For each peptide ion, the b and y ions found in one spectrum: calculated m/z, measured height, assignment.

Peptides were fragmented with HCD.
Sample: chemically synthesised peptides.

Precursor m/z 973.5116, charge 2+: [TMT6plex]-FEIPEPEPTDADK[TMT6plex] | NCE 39
376.276  39 "y1"
377.239  18 "b1"
438.237  3 "y6²⁺"
491.303  7 "y2"
506.281  100 "b2"
562.340  23 "y3"
619.365  31 "b3"
677.367  4 "y4"
716.418  2 "b4"
778.414  1 "y5"
845.461  8 "b5"
875.467  23 "y6"
1004.510  1 "y7"
1071.556  2 "b7"
1101.562  14 "y8"
1230.605  1 "y9"
1327.658  10 "y10"

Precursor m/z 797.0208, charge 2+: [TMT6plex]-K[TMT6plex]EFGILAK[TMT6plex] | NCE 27
376.276  100 "y1"
447.313  81 "y2"
560.397  63 "y3"
587.428  82 "b1"
609.387  31 "b7²⁺"
673.481  16 "y4"
716.471  74 "b2"
730.502  46 "y5"
863.539  25 "b3"
877.571  46 "y6"
1006.613  69 "y7"
1033.645  40 "b5"
1146.729  31 "b6"
1217.766  49 "b7"

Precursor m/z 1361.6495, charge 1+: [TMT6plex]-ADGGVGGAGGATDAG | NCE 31
301.207  17 "b1"
363.151  2 "y4"
416.234  100 "b2"
473.256  12 "b3"
530.277  37 "b4"
548.231  3 "y7"
619.268  1 "y8"
629.346  60 "b5"
676.290  2 "y9"
686.367  34 "b6"
733.311  5 "y10"
743.389  37 "b7"
814.426  48 "b8"
832.380  2 "y11"
871.447  24 "b9"
889.401  2 "y12"
928.469  29 "b10"
946.422  4 "y13"
999.506  31 "b11"
1100.553  13 "b12"
1215.580  70 "b13"
1286.617  14 "b14"

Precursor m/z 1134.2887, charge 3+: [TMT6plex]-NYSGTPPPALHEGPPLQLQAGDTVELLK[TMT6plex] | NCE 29
376.276  65 "y1"
489.360  15 "y2"
602.444  15 "y3"
682.862  24 "b11²⁺"
747.383  53 "b12²⁺"
752.378  100 "b5"
775.894  35 "b13²⁺"
824.420  21 "b14²⁺"
926.043  50 "y15²⁺"
929.488  18 "b16²⁺"
931.603  21 "y6"
954.554  9 "y16²⁺"
993.518  29 "b17²⁺"
1050.060  21 "b18²⁺"
1087.605  24 "y18²⁺"
1103.651  18 "y8"
1114.089  29 "b19²⁺"
1114.573  35 "b9"
1149.608  21 "b20²⁺"
1174.688  29 "y9"
1227.657  32 "b10"
1235.632  15 "b22²⁺"
1302.747  24 "y10"
1325.244  29 "y23²⁺"
1364.716  24 "b11"
1493.759  18 "b12"
1513.295  18 "b27²⁺"
1543.889  15 "y12"
1550.780  21 "b13"
1908.100  15 "y16"

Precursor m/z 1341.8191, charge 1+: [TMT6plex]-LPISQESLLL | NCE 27
343.254  42 "b1"
440.307  3 "b2"
553.391  27 "b3"
640.423  15 "b4"
768.482  18 "b5"
897.524  38 "b6"
984.556  31 "b7"
999.572  45 "y9"
1097.640  78 "b8"
1210.724  100 "b9"

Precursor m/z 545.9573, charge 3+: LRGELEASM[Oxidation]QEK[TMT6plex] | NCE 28
253.163  3 "y2²⁺"
270.192  2 "b2"
317.192  16 "y3²⁺"
349.695  5 "b6²⁺"
376.276  98 "y1"
385.214  10 "b7²⁺"
390.710  48 "y4²⁺"
428.730  13 "b8²⁺"
434.226  27 "y5²⁺"
456.257  8 "b4"
469.744  10 "y6²⁺"
502.247  17 "b9²⁺"
505.318  96 "y2"
566.277  14 "b10²⁺"
569.341  12 "b5"
630.798  14 "b11²⁺"
633.377  100 "y3"
698.383  40 "b6"
769.420  67 "b7"
780.412  7 "y4"
867.444  4 "y5"
938.481  5 "y6"
1003.488  15 "b9"
1131.546  2 "b10"